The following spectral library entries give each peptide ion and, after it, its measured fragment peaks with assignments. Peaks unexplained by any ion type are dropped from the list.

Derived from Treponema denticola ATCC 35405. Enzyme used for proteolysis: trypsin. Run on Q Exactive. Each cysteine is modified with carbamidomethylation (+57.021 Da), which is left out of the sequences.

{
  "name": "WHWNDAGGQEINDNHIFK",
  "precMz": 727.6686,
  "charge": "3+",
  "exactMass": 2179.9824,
  "mz_array": [1181.476, 1052.431, 1000.521, 924.374, 887.438, 870.414, 867.349, 850.324, 810.327, 793.305, 773.399, 739.294, 722.268, 658.367, 553.216, 544.322, 510.225, 481.178, 480.218, 454.181, 407.266, 367.136, 365.194, 324.146, 296.151, 294.181, 258.109, 252.110, 251.151, 243.110, 230.077, 223.155, 186.087, 159.092, 147.113, 130.086, 129.102, 129.066, 120.081],
  "intensity_array": [8, 10, 16, 12, 34, 10, 11, 8, 13, 9, 10, 18, 12, 14, 10, 10, 23, 32, 8, 7, 8, 15, 10, 100, 15, 30, 9, 12, 10, 11, 13, 9, 19, 48, 33, 23, 39, 9, 17],
  "label": ["b(10)", "b(9)", "y(8)", "b(8)", "y(7)", "y(7)-NH3", "b(7)", "b(7)-NH3", "b(6)", "b(6)-NH3", "y(6)", "b(5)", "b(5)-NH3", "y(5)", "internal-HWND", "y(4)", "b(3)", "internal-NDNH", "internal-DNHI", "b(8)-NH3++", "y(3)", "internal-DNH", "internal-NHI", "b(2)", "a(2)", "y(2)", "internal-QE", "internal-NH", "internal-HI", "internal-GGQ", "internal-ND", "internal-HI-CO", "internal-GQ", "W immonium", "y(1)", "y(1)-NH3", "y(1)-H2O", "internal-AG", "F immonium"]
}
Reliability: 0.99

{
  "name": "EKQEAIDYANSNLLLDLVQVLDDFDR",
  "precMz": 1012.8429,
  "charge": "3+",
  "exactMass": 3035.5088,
  "mz_array": [1560.828, 1476.687, 1447.741, 1363.614, 1334.658, 1317.640, 1219.631, 1106.548, 1048.494, 1007.478, 990.453, 989.469, 977.464, 959.443, 879.420, 814.395, 796.387, 780.351, 738.851, 729.844, 699.368, 682.303, 681.358, 667.267, 586.282, 568.270, 552.241, 515.248, 437.214, 386.204, 350.135, 344.145, 342.202, 341.218, 329.146, 328.186, 316.125, 290.147, 279.098, 273.118, 258.145, 258.109, 251.103, 240.134, 235.107, 229.118, 228.134, 227.175, 202.082, 201.124, 200.139, 199.180, 175.119, 158.092, 136.076, 120.081],
  "intensity_array": [19, 9, 52, 15, 64, 8, 41, 82, 11, 80, 56, 27, 9, 10, 75, 20, 9, 94, 19, 14, 24, 10, 26, 57, 10, 14, 90, 9, 96, 12, 9, 10, 29, 15, 15, 9, 8, 8, 13, 14, 14, 13, 14, 29, 8, 23, 28, 14, 20, 14, 15, 13, 100, 11, 33, 20],
  "label": ["y(13)", "b(13)", "y(12)", "b(12)", "y(11)", "y(11)-NH3", "y(10)", "y(9)", "b(9)", "y(8)", "y(8)-NH3", "y(8)-H2O", "b(8)", "b(8)-H2O", "y(7)", "b(7)", "b(7)-H2O", "y(6)", "b(13)++", "b(13)-H2O++", "b(6)", "b(12)++", "b(6)-H2O", "y(5)", "b(5)", "b(5)-H2O", "y(4)", "b(4)", "y(3)", "b(3)", "internal-DYA", "internal-LDD", "internal-LLD", "internal-NLL", "internal-QEA", "internal-DLV", "internal-NSN", "y(2)", "internal-DY", "y(2)-NH3", "b(2)", "internal-QE", "internal-DY-CO", "b(2)-H2O", "internal-YA", "internal-ID", "internal-NL", "internal-LL", "internal-NS", "internal-ID-CO", "internal-NL-CO", "internal-LL-CO", "y(1)", "y(1)-NH3", "Y immonium", "F immonium"]
}
Reliability: 0.99